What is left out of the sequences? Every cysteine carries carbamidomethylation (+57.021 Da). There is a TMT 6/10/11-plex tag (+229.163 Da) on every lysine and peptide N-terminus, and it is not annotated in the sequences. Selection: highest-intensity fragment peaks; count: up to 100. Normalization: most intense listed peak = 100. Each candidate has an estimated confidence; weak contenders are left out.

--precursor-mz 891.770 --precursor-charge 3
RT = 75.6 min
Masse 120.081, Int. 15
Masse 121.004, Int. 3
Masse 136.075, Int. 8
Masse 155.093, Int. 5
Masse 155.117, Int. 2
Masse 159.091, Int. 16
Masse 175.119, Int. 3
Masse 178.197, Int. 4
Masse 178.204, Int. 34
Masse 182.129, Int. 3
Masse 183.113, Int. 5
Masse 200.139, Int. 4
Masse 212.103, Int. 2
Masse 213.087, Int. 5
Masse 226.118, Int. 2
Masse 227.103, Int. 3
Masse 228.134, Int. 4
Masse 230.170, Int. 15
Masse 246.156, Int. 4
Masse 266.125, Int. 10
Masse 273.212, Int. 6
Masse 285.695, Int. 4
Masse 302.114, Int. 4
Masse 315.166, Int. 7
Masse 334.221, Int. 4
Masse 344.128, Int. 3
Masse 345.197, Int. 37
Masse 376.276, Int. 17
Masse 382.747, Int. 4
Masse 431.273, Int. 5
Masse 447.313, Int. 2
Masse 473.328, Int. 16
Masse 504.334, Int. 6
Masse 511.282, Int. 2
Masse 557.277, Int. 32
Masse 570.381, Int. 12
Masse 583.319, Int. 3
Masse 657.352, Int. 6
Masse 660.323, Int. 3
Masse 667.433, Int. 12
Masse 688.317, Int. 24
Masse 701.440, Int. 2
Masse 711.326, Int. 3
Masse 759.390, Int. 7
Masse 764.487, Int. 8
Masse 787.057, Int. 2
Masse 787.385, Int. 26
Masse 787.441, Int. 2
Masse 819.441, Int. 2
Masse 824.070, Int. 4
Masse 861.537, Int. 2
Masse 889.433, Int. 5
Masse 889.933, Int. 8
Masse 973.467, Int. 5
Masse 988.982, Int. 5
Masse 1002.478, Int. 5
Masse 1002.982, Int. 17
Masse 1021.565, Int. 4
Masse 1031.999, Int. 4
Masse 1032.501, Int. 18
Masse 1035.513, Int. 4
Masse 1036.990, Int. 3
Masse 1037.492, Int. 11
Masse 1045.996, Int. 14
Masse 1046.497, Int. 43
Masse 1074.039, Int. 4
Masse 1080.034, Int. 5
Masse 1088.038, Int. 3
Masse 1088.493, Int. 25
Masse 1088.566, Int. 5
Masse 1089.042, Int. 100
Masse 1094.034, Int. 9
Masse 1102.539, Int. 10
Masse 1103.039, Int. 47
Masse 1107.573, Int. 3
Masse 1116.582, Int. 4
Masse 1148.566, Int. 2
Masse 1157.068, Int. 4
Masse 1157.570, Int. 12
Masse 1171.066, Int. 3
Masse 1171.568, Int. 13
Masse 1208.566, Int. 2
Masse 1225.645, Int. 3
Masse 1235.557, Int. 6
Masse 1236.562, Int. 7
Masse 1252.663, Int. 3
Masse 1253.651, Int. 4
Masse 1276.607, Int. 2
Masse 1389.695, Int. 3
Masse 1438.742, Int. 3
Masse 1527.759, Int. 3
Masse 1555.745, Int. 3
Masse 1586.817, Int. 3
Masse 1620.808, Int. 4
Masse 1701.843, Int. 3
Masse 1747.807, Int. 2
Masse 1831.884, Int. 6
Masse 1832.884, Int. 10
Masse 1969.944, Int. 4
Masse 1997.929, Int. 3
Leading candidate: DPDMVWDFWSLRPESLHQVS
ID confidence: near certain
Formula: C119[13C]4H178N29[15N]O35S
Monoisotopic mass: 2672.2896 Da
Explained intensity: 32%
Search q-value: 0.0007
Peak assignments: 583.32 -> y5, 1252.66 -> y11, 1438.74 -> y12, 345.20 -> b1, 557.28 -> b3, 688.32 -> b4, 787.39 -> b5, 973.47 -> b6, 1088.49 -> b7, 1235.56 -> b8, 889.43 -> b12^2+, 1002.48 -> b14^2+, 1046.00 -> b15^2+, 1102.54 -> b16^2+, 1171.07 -> b17^2+, 315.17 -> y3-18, 1035.51 -> y9-17, 1036.99 -> b15-18^2+, 660.32 -> a4, 759.39 -> a5, 344.13 -> int(PDM), 120.08 -> imm. F, 159.09 -> imm. W, 230.17 -> cleaved tag, 889.93 -> b12^2+ iso1, 1236.56 -> b8 iso1

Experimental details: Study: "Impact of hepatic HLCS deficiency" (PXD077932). Origin (species): Mus musculus. Sample details: run type: fraction series; material: liver; genotype: Hlcs floxed; time: 24 h fasted; tmt mix: eGFP-injected control and iCre-injected Hlcs liver knockout; fraction: 8. The enzyme used for digestion was trypsin. MS/MS on Orbitrap Fusion Lumos, fragmentation by HCD.